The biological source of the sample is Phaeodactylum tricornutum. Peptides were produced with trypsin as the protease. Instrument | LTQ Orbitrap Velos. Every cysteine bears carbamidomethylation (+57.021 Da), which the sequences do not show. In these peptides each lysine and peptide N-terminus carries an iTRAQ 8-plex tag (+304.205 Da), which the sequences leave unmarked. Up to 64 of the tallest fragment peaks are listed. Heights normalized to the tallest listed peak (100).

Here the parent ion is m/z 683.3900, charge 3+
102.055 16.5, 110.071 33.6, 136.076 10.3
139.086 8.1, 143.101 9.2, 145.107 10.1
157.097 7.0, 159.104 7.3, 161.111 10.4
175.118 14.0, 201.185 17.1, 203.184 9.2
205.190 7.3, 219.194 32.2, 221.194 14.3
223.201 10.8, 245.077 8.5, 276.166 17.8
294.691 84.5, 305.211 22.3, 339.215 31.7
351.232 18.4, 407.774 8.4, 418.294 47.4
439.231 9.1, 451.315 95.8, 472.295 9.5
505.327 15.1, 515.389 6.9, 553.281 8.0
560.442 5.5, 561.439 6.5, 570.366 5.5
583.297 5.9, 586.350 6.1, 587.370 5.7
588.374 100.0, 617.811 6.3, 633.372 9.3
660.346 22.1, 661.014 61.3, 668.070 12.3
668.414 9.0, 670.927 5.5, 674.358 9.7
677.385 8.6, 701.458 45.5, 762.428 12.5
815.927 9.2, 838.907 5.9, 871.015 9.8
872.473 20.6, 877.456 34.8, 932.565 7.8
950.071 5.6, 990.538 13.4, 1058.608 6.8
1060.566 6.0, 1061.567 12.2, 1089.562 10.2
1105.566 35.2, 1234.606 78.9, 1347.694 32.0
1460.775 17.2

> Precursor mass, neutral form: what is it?
The expression (m/z − 1.00728) × 3 evaluates to 2047.148 Da.

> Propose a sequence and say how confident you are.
{"LSQEDLDEIIHK": "99%"}

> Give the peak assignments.
* 588.374 = y2
* 451.315 = y1
* 294.691 = y2++
* 1234.606 = b8
* 418.294 = b1
* 701.458 = y3
* 1105.566 = b7
* 877.456 = b5
* 110.071 = imm(H)
* 1347.694 = b9
* 305.211 = intact tag
* 351.232 = y3++
* 1460.775 = b10
* 102.055 = imm(E)
* 505.327 = b2
* 990.538 = b6
* 762.428 = b4
* 472.295 = y5++
* 815.927 = y11++
* 677.385 = precursor-H2O+++
* 245.077 = internal ED
* 407.774 = y4++
* 1058.608 = y6
* 586.350 = y7++
* 570.366 = y2-H2O

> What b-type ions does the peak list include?
b1, b2, b4, b5, b6, b7, b8, b9 and b10.

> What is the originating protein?
Peptidase M16C associated domain-containing protein (PHATRDRAFT_232, B7FSD7), residues 484 to 495.